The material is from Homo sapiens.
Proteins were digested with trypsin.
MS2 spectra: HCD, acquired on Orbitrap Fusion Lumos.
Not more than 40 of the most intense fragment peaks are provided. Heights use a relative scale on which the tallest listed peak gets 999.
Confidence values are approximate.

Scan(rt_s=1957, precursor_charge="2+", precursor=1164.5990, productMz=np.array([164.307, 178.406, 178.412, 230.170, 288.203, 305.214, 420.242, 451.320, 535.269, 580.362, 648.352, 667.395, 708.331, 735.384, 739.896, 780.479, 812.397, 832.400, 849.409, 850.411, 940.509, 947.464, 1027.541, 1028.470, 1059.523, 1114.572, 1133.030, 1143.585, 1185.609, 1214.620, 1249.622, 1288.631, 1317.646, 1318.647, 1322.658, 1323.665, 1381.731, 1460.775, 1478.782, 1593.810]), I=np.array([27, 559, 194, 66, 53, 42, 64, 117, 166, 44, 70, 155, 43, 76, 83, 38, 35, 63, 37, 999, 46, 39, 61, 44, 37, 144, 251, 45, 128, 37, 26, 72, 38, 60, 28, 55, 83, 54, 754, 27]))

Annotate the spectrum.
[(451.320, "y(1)+ +K(tmtpro)"), (580.362, "y(2)+ +E"), (667.395, "y(3)+ +S"), (780.479, "y(4)+ +I"), (940.509, "y(5)+ +C(cam)"), (1027.541, "y(6)+ +S"), (1114.572, "y(7)+ +S"), (1185.609, "y(8)+ +A"), (1381.731, "y(10)+ +PV"), (1478.782, "y(11)+ +P"), (739.896, "y(11)++"), (1593.810, "y(12)+ +D"), (420.242, "b(1)+ +(tmtpro)-D"), (535.269, "b(2)+ +D"), (648.352, "b(3)+ +L"), (735.384, "b(4)+ +S"), (850.411, "b(5)+ +D"), (947.464, "b(6)+ +P"), (1143.585, "b(8)+ +PV"), (1214.620, "b(9)+ +A"), (1460.775, "y(11)-H2O+"), (832.400, "b(5)-H2O+"), (305.214, "whole tag")]

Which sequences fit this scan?
(tmtpro)-DDLSDPPVASSC(cam)ISEK(tmtpro)
Probability: 0.99
Other candidates: none

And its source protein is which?
Spindle and kinetochore-associated protein 3 (SKA3, Q8IX90), residues 136 to 151.

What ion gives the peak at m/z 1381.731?
m/z 1381.731 is y(10)+: the last 10 residues (PVASSCISEK), charge 1+.